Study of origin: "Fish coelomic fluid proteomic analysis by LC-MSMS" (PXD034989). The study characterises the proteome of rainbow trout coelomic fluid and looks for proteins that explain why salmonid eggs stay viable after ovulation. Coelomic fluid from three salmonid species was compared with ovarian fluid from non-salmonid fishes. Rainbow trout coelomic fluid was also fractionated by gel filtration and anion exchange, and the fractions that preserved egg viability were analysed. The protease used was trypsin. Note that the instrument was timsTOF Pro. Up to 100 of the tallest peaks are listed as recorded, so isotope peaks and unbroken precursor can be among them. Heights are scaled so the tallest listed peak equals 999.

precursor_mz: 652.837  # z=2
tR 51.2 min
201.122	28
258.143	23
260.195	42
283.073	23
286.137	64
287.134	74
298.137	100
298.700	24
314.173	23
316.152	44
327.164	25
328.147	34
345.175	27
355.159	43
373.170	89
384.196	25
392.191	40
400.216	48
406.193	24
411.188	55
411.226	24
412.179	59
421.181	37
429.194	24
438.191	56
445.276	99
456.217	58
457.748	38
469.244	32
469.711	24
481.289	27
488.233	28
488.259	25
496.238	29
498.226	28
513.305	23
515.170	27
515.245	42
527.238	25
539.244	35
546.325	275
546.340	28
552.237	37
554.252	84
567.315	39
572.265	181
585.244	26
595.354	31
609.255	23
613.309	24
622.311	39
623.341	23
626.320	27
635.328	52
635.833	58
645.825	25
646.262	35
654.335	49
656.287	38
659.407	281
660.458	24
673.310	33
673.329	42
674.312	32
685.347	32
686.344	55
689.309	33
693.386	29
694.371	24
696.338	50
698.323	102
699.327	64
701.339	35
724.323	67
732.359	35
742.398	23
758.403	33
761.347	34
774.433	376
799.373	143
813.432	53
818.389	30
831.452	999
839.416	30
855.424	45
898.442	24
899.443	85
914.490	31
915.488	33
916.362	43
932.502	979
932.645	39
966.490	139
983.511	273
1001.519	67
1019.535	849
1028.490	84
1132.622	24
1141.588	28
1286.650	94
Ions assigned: y2+ 260.195 | y4+ 445.276 | y5+ 546.325 | y6+ 659.407 | y7+ 774.433 | y8+ 831.452 | y9+ 932.502 | y10+ 1019.535 | y11+ 1132.622 | b3+ 286.137 | b4+ 373.170 | b7+ 646.262 | y8-H2O+ 813.432 | y9-H2O+ 914.490 | y9-NH3+ 915.488 | y9-H2O++ 457.748 | y10-H2O+ 1001.519 | b4-H2O+ 355.159 | a3+ 258.143 | a4+ 345.175 | int. LS 201.122 | int. TNA 287.134 | int. DLS-H2O 298.137 | int. DLS 316.152 | int. LTNA 400.216
First choice: GDLSTGDLTNAIK
Match probability: 99%
Other candidates: nothing close
Modified residues: none
Formula: C54H93N15O22
Intensity explained: 58%
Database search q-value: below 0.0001
Probably mixed in: YLEVTYSC(+57.02)IR (2+, m/z 652.32): b3+ 406.193 | y5+ 698.323 | y6+ 799.373 | y7+ 898.442